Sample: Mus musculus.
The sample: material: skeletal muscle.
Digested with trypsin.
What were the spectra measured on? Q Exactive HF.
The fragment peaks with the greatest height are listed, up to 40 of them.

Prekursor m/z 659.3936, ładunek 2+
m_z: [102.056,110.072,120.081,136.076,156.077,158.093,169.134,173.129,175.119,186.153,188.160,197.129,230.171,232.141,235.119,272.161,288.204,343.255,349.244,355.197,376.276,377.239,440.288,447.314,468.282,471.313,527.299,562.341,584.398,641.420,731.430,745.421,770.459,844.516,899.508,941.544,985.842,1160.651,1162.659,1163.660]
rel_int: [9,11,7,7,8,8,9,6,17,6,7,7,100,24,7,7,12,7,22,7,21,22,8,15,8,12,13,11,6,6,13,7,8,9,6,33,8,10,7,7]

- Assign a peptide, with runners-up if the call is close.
  [TMT6plex]-FPVTGLIEGR, probability 99%

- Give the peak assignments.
  175.119  y1 +R
232.141  y2 +G
745.421  y7
941.544  y9 +PV
377.239  b1 +[TMT6plex]-F
731.430  b5
844.516  b6 +L
158.093  y1-17
349.244  a1
272.161  int TGL
355.197  int PVTG
468.282  int PVTGL
102.056  immonium E
120.081  immonium F
230.171  cleaved tag
Another precursor seems to contribute: [TMT6plex]-IQIGEETVITVDAK[TMT6plex]/3 at m/z 658.72, with y1 376.276, y2 447.314, b2 471.313, y3 562.341, b3 584.398, b4 641.420, b5 770.459, b6 899.508